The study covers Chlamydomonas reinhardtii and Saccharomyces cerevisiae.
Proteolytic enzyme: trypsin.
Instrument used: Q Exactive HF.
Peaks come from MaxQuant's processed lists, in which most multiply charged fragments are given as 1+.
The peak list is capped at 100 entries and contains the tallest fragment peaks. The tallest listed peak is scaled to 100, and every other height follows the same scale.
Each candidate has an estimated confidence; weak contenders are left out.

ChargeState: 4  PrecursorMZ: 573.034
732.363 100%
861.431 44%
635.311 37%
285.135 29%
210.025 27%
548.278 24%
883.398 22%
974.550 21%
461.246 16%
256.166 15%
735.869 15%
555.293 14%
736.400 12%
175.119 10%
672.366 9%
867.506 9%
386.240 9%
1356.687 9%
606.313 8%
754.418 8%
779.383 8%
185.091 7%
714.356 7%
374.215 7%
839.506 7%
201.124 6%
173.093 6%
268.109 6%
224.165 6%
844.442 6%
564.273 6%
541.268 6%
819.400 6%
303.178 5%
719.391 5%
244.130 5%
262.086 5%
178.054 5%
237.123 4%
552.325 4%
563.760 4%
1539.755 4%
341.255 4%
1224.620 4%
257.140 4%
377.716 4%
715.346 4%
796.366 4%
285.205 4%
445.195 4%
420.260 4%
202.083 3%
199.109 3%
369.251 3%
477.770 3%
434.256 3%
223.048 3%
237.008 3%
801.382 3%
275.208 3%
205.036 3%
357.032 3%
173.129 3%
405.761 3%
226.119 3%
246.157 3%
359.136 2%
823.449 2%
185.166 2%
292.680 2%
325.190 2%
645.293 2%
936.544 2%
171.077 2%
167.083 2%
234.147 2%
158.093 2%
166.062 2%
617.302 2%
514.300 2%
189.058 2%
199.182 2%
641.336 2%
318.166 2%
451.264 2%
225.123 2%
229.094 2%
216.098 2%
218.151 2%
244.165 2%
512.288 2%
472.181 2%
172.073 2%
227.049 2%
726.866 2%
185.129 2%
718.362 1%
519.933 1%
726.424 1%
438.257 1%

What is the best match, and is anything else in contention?
KRPTSPSISGSGSGGNSPSSSAGAR 99%

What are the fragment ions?
175.119 y1, 246.157 y2, 303.178 y3, 374.215 y4, 461.246 y5, 548.278 y6, 635.311 y7, 732.363 y8, 819.400 y9, 285.205 b2, 754.418 b7, 377.716 b7++, 867.506 b8, 434.256 b8++, 477.770 b9++, 1356.687 b15, 735.869 b16++, 779.383 b17++, 158.093 y1-NH3, 617.302 y7-H2O, 714.356 y8-H2O, 715.346 y8-NH3, 801.382 y9-H2O, 552.325 b5-H2O, 325.190 b6-H2O++, 736.400 b7-H2O, 1224.620 b13-H2O, 641.336 b14-H2O++, 726.866 b16-H2O++, 1539.755 b17-H2O, 726.424 a7, 839.506 a8, 167.083 SP-H2O internal, 172.073 GN internal, 173.129 SI-CO internal, 185.091 SP internal, 199.109 PT internal, 201.124 SI internal, 202.083 NS internal, 216.098 SAG internal, 229.094 GGN internal

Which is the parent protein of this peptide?
Serine/threonine-protein kinase PTK2/STK2 (PTK2, P47116, Saccharomyces cerevisiae), residues 53 to 77.